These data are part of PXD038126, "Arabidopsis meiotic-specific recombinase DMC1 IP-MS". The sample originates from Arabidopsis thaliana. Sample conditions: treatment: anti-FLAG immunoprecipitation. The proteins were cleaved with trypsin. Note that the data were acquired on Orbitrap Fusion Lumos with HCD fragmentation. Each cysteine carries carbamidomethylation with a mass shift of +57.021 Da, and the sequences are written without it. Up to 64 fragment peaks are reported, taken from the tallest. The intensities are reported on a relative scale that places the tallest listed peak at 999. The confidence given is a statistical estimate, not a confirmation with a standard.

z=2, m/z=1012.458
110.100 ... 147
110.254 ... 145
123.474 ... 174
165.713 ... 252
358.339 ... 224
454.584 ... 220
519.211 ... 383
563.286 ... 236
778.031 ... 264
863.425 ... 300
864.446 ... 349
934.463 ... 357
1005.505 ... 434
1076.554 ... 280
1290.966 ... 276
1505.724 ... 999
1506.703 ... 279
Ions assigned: 863.425 (y9+) | 934.463 (y10+ +A) | 1005.505 (y11+ +A) | 1076.554 (y12+ +A) | 1505.724 (y17+) | 519.211 (b5+)
Interpretation: [+42.0106]-SSSNTPSSSAAAAGSIDSSAAR (60%)